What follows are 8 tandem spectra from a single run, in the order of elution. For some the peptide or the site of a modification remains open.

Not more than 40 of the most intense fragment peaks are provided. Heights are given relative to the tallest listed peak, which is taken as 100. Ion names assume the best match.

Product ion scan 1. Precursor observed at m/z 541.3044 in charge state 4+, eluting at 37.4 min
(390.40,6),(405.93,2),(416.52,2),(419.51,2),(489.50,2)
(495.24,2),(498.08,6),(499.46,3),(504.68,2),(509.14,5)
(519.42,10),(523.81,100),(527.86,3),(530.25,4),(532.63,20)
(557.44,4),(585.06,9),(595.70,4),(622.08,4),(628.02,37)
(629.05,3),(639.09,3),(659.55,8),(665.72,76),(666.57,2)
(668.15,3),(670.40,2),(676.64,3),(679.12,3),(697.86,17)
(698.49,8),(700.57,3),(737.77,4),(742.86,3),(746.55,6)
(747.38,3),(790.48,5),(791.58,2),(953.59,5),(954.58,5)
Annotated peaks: 700.57 y6, 585.06 y10++, 665.72 y18+++, 697.86 y19+++, 495.24 b5, 628.02 y17+++ or y11++
Best candidate: APIGRPSPMSPWGKPTLGK[Carbamidomethyl]K
Confidence in the match: 0.50
Not ruled out: APIGRPSPMSPWGK[Carbamidomethyl]PTLGKK [0.15]; something unlisted [0.35]
The peaks do not settle the modification site.

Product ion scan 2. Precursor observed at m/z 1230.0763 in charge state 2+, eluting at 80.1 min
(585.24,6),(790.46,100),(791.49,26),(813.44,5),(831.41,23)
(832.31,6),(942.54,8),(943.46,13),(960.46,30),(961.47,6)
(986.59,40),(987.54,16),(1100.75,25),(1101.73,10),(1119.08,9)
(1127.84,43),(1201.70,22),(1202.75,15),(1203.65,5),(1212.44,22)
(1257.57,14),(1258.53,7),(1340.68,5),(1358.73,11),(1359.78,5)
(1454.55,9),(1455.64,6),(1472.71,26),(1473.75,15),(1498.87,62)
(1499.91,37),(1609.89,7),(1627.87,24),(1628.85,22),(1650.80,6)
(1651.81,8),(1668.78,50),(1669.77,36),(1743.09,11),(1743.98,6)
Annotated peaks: 790.46 y6, 986.59 y8, 1100.75 y9, 1201.70 y10, 1498.87 y13, 1627.87 y14, 1743.09 y15, 1127.84 y19++, 585.24 b5, 831.41 b7, 960.46 b8, 1257.57 b11, 1358.73 b12, 1472.71 b13, 1668.78 b15, 1609.89 y14-H2O, 813.44 b7-H2O, 942.54 b8-H2O, 943.46 b8-NH3, 1340.68 b12-H2O, 1454.55 b13-H2O, 1650.80 b15-H2O, 1651.81 b15-NH3, 791.49 y6 isotope, 832.31 b7 isotope, 961.47 b8 isotope, 987.54 y8 isotope, 1101.73 y9 isotope, 1202.75 y10 isotope, 1258.53 b11 isotope, 1359.78 b12 isotope, 1473.75 b13 isotope, 1499.91 y13 isotope, 1628.85 y14 isotope, 1669.77 b15 isotope, 1743.98 y15 isotope
Best candidate: FGHNEMDEPSITNPVPYQNIR via the M+1 peak
Confidence in the match: 0.90
Molecular formula: C107H160N30O35S

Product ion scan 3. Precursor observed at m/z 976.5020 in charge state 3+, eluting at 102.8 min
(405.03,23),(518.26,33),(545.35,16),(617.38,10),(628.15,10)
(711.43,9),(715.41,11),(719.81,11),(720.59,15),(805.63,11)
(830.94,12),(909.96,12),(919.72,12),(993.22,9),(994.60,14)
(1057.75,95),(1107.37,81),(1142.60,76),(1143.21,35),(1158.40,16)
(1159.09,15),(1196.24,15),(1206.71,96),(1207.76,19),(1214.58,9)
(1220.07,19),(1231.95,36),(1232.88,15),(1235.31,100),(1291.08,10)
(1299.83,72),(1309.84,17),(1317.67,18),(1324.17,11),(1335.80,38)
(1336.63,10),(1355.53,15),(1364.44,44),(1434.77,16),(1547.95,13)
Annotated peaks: no assignments
Best candidate: no peptide assigned

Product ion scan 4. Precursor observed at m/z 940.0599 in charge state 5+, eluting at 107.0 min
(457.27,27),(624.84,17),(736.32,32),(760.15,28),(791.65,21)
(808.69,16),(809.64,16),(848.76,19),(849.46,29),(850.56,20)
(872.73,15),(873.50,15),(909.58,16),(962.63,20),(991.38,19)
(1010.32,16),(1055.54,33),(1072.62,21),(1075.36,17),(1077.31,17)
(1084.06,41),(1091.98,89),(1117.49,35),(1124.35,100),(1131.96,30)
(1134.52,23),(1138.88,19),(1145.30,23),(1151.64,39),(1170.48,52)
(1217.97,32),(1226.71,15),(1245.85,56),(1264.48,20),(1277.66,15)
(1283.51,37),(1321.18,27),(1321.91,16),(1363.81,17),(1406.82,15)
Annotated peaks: 736.32 y6, 849.46 y7, 962.63 y8, 1091.98 y9, 1245.85 y11, 1217.97 y22++, 1075.36 b17++, 1131.96 b18++, 1321.91 b22++, 1084.06 b27+++, 1151.64 b29+++, 1170.48 b30+++, 1283.51 b33+++, 1363.81 b35+++, 1406.82 b36+++, 1226.71 b10-NH3, 850.56 y7 isotope
Best candidate: AKELK[Carboxymethyl]EEHGYFEPQQFENPANPEVHELTTGPELLQQFEGK
Confidence in the match: 0.15
Not ruled out: AK[Carboxymethyl]ELKEEHGYFEPQQFENPANPEVHELTTGPELLQQFEGK [0.15]; something unlisted [0.70]
The peaks do not settle the modification site.

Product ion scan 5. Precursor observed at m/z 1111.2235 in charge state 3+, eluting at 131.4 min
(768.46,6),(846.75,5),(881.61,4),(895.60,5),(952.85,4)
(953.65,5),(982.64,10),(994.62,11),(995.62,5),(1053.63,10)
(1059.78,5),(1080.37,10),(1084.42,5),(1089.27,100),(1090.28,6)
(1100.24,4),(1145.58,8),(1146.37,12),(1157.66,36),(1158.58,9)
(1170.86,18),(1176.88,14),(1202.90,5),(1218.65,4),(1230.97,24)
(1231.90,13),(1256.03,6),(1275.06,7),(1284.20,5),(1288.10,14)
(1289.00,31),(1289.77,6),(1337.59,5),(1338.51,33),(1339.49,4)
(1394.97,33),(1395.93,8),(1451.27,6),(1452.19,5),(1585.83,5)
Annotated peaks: 1059.78 y18++, 1145.58 y20++, 1230.97 y22++, 1288.10 y23++, 1337.59 y24++, 1157.66 b11, 1158.58 b11 isotope
Best candidate: QGDMIIVDGLN[Deamidated]GDVIVNPTEDELIAYQDKR
Confidence in the match: 0.55
Not ruled out: QGDMIIVDGLNGDVIVN[Deamidated]PTEDELIAYQDKR [0.15]; QGDMIIVDGLNGDVIVNPTEDELIAYQ[Deamidated]DKR [0.10]; something unlisted [0.20]
The peaks do not settle the modification site.

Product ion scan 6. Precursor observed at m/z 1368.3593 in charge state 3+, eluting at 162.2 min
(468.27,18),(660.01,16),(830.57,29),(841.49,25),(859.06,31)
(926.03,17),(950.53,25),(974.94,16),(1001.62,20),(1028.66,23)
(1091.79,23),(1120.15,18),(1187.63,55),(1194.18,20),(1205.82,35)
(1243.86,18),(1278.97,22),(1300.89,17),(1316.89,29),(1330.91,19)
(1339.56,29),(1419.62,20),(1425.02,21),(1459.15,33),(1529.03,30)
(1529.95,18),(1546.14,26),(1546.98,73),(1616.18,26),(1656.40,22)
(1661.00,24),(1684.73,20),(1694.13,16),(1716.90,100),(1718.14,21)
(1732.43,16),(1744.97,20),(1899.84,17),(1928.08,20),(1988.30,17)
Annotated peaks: 1316.89 y12, 1187.63 b11, 1300.89 b12, 1716.90 b16, 859.06 b16++, 1684.73 b34++, 830.57 b15++ or y7-H2O
Best candidate: SGTLTYEAVHQLTEEGIGQTTAVGIGGDPVNGTNFIDVLK via the M+1 peak
Confidence in the match: 0.35
Not ruled out: SGTLTYEAVHQLTEEGIGQTTAVGIGGDPVN[Deamidated]GTNFIDVLK [0.10]; SGTLTYEAVHQLTEEGIGQTTAVGIGGDPVNGTN[Deamidated]FIDVLK [0.05]; something unlisted [0.50]

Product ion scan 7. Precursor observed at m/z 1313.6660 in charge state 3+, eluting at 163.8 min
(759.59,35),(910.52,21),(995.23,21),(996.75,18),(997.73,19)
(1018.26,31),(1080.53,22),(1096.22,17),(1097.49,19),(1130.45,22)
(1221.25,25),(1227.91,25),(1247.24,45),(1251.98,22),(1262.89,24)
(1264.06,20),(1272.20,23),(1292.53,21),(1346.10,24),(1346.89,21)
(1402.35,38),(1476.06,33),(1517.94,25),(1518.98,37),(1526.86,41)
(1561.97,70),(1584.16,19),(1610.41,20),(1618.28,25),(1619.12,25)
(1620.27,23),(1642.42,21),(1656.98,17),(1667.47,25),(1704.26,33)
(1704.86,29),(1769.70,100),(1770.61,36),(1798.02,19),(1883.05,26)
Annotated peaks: 997.73 y9, 1518.98 y14, 910.52 y17++, 1272.20 y24++, 1346.10 y25++, 1402.35 y26++, 1476.06 y27++, 1018.26 y28+++, 1561.97 y29++, 1704.26 y32++, 1769.70 y33++
Best candidate: LSSIMGLNATFIFTHDSIAVGEDGPTHEPIEQ[Deamidated]LAGLR via the M+1 peak
Confidence in the match: 0.85
Not ruled out: something unlisted [0.15]
Molecular formula: C174H273N45O57S

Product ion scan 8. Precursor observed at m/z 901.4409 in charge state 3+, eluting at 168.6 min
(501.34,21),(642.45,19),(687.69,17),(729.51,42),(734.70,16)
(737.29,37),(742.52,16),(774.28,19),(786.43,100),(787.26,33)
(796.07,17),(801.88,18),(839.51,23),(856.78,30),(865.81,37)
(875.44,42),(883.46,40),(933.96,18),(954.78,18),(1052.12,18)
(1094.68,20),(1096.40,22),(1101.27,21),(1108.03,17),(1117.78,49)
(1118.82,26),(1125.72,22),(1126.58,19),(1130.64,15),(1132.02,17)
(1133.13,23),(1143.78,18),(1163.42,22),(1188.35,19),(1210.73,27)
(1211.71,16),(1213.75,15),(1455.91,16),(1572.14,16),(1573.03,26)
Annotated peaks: 501.34 y4, 729.51 y6, 786.43 y7, 1130.64 y11, 687.69 b14++, 737.29 b15++, 865.81 b18++, 1101.27 b23++, 1213.75 b25++, 642.45 b7-NH3, 883.46 y8-H2O or y18-H2O++, 787.26 y7 isotope
Best candidate: NMITGAAQMDGGILVVSAADGPMPQTR via the M+1 peak
Confidence in the match: 0.35
Not ruled out: N[Deamidated]MITGAAQMDGGILVVSAADGPMPQTR [0.10]; NMITGAAQ[Deamidated]MDGGILVVSAADGPMPQTR [0.10]; something unlisted [0.45]

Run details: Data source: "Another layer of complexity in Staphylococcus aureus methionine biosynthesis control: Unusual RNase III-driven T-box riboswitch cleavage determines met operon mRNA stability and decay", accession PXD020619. The sample originates from Staphylococcus aureus subsp. aureus str. Newman. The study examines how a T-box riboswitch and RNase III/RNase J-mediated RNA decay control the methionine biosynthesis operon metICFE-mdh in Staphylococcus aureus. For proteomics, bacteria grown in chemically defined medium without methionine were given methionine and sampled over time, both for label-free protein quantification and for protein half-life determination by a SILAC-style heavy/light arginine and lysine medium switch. The digestion used trypsin. Fragmentation was done with CID. Fragments were measured at unit resolution, so match them within 0.5 m/z.